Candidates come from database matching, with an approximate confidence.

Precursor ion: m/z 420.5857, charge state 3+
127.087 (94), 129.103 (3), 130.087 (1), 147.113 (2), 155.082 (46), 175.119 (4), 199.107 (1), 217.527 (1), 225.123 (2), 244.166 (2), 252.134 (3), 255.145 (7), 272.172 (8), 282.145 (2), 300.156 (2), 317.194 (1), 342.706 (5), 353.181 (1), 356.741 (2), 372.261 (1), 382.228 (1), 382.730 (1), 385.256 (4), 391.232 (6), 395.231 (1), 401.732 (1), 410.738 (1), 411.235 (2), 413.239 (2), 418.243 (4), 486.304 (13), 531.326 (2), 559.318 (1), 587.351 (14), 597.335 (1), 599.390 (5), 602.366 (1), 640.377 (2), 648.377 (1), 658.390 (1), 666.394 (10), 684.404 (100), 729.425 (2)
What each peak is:
ion	m/z
y1	175.119
y3	317.194
y4	418.243
y5	531.326
y6	602.366
b5	559.318
b6	658.390
b7	729.425
y7-NH3	684.404
y7-NH3++	342.706
b6-H2O	640.377
b8-NH3++	413.239
First choice: TLRSTVALTAAR (0.99)
Mods: none | Monoisotopic mass: 1258.7357 Da | Precursor error: -0.4 ppm | Bond coverage: 6 of 11 | Source protein: RNA cytidine acetyltransferase (Nat10, Q8K224) | Order not fixed by the main ion series: T1-T5

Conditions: Organism of origin: Mus musculus. The sample: strain: NRAS-mutated mouse melanoma cells; material: cultured melanoma cells; medium: HAM F-12 with 10% fetal bovine serum; extract: anti-ARAF immunoprecipitation, on-bead tryptic digest. The digesting enzyme was trypsin. Instrument used: Q Exactive HF-X. Fragmentation used: HCD.